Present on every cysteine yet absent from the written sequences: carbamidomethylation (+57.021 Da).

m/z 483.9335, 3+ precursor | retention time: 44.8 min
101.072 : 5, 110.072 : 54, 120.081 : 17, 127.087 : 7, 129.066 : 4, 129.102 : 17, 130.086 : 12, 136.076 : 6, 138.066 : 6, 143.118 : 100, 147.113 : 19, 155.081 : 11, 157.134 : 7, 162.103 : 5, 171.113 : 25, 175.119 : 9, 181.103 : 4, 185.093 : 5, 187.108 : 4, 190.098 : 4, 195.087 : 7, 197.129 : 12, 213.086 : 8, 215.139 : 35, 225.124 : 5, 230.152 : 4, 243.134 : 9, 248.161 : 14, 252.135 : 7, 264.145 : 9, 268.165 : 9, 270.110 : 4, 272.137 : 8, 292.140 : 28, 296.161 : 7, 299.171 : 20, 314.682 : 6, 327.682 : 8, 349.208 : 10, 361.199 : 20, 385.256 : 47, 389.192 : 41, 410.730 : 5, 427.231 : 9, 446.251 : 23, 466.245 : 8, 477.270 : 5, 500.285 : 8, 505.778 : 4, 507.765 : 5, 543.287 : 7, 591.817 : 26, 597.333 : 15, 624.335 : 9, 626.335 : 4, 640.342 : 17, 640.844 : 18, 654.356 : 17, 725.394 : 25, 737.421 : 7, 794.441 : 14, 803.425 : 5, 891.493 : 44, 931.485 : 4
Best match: AVPPGHPGLFQTTK
Conf.: 99%
Could also be: n/a
PTMs: none | Theoretical neutral mass: 1448.7776 Da | Error: +0.7 ppm | Explained intensity: 66% | Bonds covered: 11 of 13 | Taxon: Chlamydomonas reinhardtii | Measured neutral mass: 1448.779 Da | Stretches of unproven order: A1-V2, G5-H6
Explained peaks: 143.12 [a2]; 110.07 [H immonium]; 891.49 [y8]; 389.19 [internal PPGH]; 292.14 [internal PGH]; 591.82 [y11^2]; 725.39 [p^2]; 171.11 [b2]; 446.25 [y8^2]; 147.11 [y1]; 640.84 [y12^2 13C]; 640.34 [y12^2]; 129.10 [y1-18]; 120.08 [F immonium]; 248.16 [y2]; 794.44 [y7]; 197.13 [internal VP]; 130.09 [y1-17]; 155.08 [internal PG]; 349.21 [y3]; 624.34 [y5]; 427.23 [y12^3]; 268.17 [b3]; 543.29 [y10^2]; 195.09 [internal GH]; 737.42 [y6]; 127.09 [internal PG-28]; 252.14 [internal PPG]; 101.07 [Q immonium]; 477.27 [y4]; 230.15 [y2-18]; 505.78 [y9-18^2]

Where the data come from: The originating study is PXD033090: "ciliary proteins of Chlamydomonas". Species of origin: Chlamydomonas reinhardtii. Cilia isolated by pH shock deciliation and sucrose gradient; RIPA lysis, acetone precipitation, reduction/alkylation, trypsin digestion in SDC; nano-LC C18 (EASY-nLC1200) on Q Exactive HF-X, DDA top 20 HCD; label-free quantification. Recorded for this sample: strain: 21gr (CC-1690, mt+); genotype: wild type; material: cilia. Peptides were generated by digestion with trypsin. Ions fragmented via HCD.